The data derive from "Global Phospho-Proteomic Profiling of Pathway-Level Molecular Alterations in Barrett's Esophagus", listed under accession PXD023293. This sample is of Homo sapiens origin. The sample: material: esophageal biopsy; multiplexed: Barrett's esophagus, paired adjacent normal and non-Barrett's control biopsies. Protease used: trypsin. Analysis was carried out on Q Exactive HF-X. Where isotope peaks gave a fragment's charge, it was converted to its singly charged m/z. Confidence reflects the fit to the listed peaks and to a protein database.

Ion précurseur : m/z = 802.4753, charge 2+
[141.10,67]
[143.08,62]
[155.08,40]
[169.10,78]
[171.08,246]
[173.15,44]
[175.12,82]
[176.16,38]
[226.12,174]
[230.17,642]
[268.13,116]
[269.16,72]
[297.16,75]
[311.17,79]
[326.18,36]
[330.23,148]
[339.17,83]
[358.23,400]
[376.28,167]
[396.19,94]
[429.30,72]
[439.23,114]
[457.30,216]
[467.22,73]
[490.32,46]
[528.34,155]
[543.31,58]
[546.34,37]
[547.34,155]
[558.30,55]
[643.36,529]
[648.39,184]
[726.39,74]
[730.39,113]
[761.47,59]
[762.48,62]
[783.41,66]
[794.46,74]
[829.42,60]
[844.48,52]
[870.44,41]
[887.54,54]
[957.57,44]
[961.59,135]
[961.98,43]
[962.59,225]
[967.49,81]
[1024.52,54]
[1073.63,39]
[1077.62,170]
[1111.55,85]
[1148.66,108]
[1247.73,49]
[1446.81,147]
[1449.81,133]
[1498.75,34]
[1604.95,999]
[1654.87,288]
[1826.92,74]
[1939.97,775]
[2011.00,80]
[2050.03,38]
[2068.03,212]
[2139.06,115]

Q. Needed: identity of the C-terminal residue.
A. Lysine, K.

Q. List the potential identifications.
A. [TMT6plex]-QVAN[Deamidated]SIITGNK[TMT6plex] - 99%

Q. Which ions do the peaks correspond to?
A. {"cleaved tag": 230.17, "a1": 330.23, "b1": 358.23, "y1": 376.28, "a2": 429.30, "b2": 457.30, "y2": 490.32, "b3": 528.34, "y3": 547.34, "b4": 643.36, "y4": 648.39, "b5": 730.39, "y5": 761.47, "y7": 961.59}

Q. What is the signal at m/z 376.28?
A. Ion y1 is the peak at m/z 376.28: the last residue (K), charge 1+.

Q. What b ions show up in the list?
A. b1, b2, b3, b4 and b5.